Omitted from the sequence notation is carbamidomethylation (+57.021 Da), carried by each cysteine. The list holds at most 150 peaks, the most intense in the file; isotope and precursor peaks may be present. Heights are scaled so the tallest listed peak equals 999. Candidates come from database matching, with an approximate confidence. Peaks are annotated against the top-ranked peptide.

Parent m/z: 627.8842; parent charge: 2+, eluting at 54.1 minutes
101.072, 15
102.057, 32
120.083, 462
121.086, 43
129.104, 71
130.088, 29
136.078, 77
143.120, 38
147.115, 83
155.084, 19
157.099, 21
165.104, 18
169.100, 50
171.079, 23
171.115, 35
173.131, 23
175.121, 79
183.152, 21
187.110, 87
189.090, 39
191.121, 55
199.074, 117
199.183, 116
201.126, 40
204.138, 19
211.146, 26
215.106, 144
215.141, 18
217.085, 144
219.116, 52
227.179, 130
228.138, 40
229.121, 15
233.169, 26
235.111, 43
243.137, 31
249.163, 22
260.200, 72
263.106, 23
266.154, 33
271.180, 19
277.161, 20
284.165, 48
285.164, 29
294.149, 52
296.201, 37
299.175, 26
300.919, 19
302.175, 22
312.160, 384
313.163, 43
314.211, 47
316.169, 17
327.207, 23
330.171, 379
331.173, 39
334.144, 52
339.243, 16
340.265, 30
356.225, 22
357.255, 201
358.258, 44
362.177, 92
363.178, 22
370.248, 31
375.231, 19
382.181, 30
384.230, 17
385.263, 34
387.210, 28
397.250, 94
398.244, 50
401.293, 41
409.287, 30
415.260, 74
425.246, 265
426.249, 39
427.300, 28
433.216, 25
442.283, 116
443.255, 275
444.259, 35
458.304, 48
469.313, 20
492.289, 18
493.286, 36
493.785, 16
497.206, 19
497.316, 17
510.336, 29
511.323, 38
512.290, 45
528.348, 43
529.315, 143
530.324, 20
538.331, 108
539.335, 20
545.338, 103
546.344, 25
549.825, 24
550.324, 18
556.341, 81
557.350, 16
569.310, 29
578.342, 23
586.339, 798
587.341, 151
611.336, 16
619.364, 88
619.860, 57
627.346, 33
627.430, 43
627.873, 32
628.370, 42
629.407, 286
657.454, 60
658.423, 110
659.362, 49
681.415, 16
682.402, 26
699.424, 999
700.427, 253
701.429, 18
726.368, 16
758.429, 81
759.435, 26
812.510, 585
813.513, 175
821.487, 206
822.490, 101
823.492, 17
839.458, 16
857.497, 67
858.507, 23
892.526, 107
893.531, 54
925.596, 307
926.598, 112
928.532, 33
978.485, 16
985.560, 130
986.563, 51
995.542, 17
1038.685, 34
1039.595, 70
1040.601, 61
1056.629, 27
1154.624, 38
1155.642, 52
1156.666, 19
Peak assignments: 699.424 (y7) | 586.339 (y6) | 812.510 (y8) | 312.160 (b3-H2O) | 330.171 (b3) | 925.596 (y9) | 443.255 (b4) | 425.246 (b4-H2O) | 700.427 (y7 iso1) | 813.513 (y8 iso1) | 587.341 (y6 iso1) | 217.085 (b2) | 529.315 (y5) | 227.179 (int IL) | 199.074 (b2-H2O) | 442.283 (y4) | 199.183 (int IL-CO) | 926.598 (y9 iso1) | 538.331 (b5-H2O) | 619.364 (prec-NH3(2+)) | 556.341 (b5) | 175.121 (y1) | 415.260 (a4) | 619.860 (prec-NH3(2+) iso1) | 398.244 (y8-NH3(2+)) | 314.211 (int SIL) | 512.290 (y5-NH3) | 313.163 (b3-H2O iso1) | 528.348 (a5) | 201.126 (int SI) | 426.249 (b4-H2O iso1) | 189.090 (a2) | 331.173 (b3 iso1) | 143.120 (int IG-CO) | 296.201 (int SIL-H2O) | 444.259 (b4 iso1) | 171.115 (int IG) | 385.263 (y3) | 1038.685 (y10) | 102.057 (a1) | 340.265 (int ILI) | 569.310 (y6-NH3) | 427.300 (int SILI) | 211.146 (int PI) | 682.402 (y7-NH3) | 173.131 (int SI-CO) | 302.175 (a3) | 183.152 (int PI-CO) | 539.335 (b5-H2O iso1) | 271.180 (y2-NH3) | 155.084 (int GP) | 701.429 (y7 iso2) | 557.350 (b5 iso1) | 681.415 (y7-H2O)
Peptide: ESILIIGSGPIR
Match confidence: 0.99
PTMs: none | Matched intensity: 58% | Bonds covered: 9 of 11 | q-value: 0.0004 | Protein: Carbamoyl phosphate synthase large chain (carB, A0A7Z8G4P0) | Protein positions: 552-563 | Precursor neutral mass: 1253.754 Da
Another precursor seems to contribute: VDFAYLSTPLK/2 at m/z 627.35, with 147.115 (y1) | 215.106 (b2) | 260.200 (y2) | 357.255 (y3) | 362.177 (b3) | 433.216 (b4) | 458.304 (y4) | 545.338 (y5) | 658.423 (y6) | 821.487 (y7) | 892.526 (y8) | 1039.595 (y9) | 1154.624 (y10)

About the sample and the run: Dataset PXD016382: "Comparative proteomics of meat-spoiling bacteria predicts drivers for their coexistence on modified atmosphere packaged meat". Recorded for this sample: material: bacterial cells; medium: meat simulation medium; time: exponential growth phase. The protease used was trypsin. Fragmentation was carried out by HCD, with Q Exactive HF-X as the instrument.